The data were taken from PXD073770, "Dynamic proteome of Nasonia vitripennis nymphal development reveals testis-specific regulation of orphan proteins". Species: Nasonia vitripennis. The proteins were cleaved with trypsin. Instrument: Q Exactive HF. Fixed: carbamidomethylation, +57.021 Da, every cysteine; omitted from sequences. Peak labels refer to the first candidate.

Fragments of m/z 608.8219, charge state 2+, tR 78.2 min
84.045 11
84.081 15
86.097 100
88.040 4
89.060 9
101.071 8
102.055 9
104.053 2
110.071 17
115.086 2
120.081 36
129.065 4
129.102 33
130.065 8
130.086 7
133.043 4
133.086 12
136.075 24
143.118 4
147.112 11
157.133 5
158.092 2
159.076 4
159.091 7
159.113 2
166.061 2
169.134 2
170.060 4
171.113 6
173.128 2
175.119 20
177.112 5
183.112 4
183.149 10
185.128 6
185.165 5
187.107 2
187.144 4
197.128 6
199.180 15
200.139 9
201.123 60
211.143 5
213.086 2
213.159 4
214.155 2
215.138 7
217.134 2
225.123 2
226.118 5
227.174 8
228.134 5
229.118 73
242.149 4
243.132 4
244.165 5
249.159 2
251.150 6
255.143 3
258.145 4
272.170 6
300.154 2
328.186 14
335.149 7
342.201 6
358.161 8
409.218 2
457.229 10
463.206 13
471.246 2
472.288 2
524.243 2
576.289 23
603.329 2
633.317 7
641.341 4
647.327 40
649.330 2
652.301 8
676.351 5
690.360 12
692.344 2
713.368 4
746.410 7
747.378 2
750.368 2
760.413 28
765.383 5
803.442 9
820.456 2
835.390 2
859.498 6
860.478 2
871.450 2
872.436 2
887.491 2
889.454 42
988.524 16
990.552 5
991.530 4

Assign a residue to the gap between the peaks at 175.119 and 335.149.
The difference is 160.030, which corresponds to cysteine (C) with carbamidomethylation, residue mass 160.031.

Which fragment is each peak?
- imm E-H2O, 84.045
- imm L/I, 86.097
- a1+, 88.040
- imm Q, 101.071
- imm E, 102.055
- imm C(cam), 133.043
- internal-LA-CO, 157.133
- y1-NH3+, 158.092
- y1+, 175.119
- internal-LA, 185.128
- internal-LV-CO, 185.165
- a2+, 201.123
- internal-LV, 213.159
- internal-LQ-CO, 214.155
- internal-EL-CO, 215.138
- internal-EL-H2O, 225.123
- b2+, 229.118
- internal-LQ, 242.149
- internal-EL, 243.132
- b3+, 328.186
- y2+, 335.149
- internal-LVE, 342.201
- b4+, 457.229
- y3+, 463.206
- y4+, 576.289
- y5+, 647.327
- y6+, 760.413
- y7-H2O+, 871.450
- y7-NH3+, 872.436
- y7+, 889.454
- y8+, 988.524

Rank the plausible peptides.
DLVELALQCR
Est. probability: 99%
Apparently also in the isolation window: AFTKEEELLLQDFSR (3+), giving y3+ 409.218, y4+ 524.243, y5+ 652.301, y6+ 765.383